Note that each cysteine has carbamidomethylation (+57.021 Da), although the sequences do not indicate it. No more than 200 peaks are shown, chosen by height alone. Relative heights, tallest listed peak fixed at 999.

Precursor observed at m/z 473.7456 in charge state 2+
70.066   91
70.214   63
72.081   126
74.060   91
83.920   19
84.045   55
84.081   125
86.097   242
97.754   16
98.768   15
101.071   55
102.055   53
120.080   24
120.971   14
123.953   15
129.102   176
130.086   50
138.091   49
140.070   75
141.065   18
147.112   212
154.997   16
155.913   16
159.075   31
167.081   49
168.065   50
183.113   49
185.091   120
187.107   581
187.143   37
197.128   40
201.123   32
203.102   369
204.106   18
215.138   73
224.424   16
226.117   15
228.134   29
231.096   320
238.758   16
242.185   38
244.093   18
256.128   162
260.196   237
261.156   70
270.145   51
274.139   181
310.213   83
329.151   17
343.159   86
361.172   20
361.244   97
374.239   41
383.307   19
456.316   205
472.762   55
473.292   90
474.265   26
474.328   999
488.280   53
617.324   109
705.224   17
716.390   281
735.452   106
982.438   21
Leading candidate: TEVENLNK
Confidence: confident, 99%
Mods: none | Elemental formula: C39H67N11O16 | Theoretical neutral mass: 945.4767 Da | Species: Flavobacterium johnsoniae | Neutral mass: 945.477 Da | Stretches of unproven order: T1-E2
Fragment ions: 72.081 (immonium V), 74.060 (a1), 84.045 (immonium E-H2O), 84.081 (immonium K-NH3), 86.097 (immonium L/I), 102.055 (immonium E), 129.102 (y1-H2O), 130.086 (y1-NH3), 147.112 (y1), 203.102 (a2), 204.106 (a2 13C), 231.096 (b2), 261.156 (y2), 343.159 (internal VEN), 374.239 (y3), 488.280 (y4), 617.324 (y5), 716.390 (y6)

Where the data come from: The sample under study is from Flavobacterium johnsoniae. The study asks which PorP/SprF-like shuttle proteins recognize Type B C-terminal domains (CTDs) of type IX secretion substrates in Flavobacterium johnsoniae. Strains producing sfGFP fused to various CTDs, or periplasmic sfGFP as a control, were cross-linked and anti-GFP pull-downs were analysed by label-free quantitative proteomics, with three biological replicates each injected three times. Experimental condition: strain: CJ1827 (streptomycin-resistant derivative of ATCC 17061); material: cell lysate; medium: Casitone Yeast Extract (CYE); extract: anti-GFP co-immunoprecipitation after DSSO cross-linking. Proteins were subjected to digestion with trypsin. The mass spectrometer used for acquisition was Q Exactive Plus. Note that fragments of known charge are reported as if singly charged.